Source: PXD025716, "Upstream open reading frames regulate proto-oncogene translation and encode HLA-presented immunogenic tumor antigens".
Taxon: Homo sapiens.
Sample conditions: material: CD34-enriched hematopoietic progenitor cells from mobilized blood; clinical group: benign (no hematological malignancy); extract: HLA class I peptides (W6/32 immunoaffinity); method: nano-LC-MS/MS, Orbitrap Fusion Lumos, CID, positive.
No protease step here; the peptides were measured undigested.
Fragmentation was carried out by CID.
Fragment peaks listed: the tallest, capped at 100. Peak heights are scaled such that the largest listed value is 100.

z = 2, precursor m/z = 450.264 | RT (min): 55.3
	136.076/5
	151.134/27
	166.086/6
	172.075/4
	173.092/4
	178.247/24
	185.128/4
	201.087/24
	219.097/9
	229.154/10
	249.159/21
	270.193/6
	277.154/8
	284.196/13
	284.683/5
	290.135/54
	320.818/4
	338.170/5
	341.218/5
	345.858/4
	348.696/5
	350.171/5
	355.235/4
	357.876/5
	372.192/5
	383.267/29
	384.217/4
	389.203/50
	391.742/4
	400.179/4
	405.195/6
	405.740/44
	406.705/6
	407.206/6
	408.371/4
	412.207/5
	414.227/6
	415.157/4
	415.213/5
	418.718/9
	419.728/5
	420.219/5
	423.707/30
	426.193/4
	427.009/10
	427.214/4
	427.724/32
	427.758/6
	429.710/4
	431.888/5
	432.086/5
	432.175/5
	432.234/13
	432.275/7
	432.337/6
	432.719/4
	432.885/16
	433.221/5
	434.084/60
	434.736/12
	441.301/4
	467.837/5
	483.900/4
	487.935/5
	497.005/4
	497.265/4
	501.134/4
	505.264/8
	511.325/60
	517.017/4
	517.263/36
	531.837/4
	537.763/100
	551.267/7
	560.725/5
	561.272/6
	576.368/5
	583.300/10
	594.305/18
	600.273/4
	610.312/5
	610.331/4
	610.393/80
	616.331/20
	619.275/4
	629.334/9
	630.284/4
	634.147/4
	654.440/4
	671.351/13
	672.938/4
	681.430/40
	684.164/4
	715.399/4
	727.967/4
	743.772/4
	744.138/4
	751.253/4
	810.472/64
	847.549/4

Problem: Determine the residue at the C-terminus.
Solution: The residue is alanine (A).

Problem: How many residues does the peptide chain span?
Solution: Residue count: 9.

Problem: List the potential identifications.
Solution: ALVVQVAEA
ID confidence: confident, 99%

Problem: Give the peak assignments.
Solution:
185.128,b2
201.087,y2-H2O
219.097,y2
284.196,b3
290.135,y3
383.267,b4
389.203,y4
511.325,b5
517.263,y5
610.393,b6
616.331,y6
681.430,b7
715.399,y7
810.472,b8

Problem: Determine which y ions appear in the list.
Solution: y2, y3, y4, y5, y6 and y7.

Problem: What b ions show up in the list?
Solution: b2, b3, b4, b5, b6, b7 and b8.

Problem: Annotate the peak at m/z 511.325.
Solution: m/z 511.325: b5, the first 5 residues (ALVVQ), charge 1+.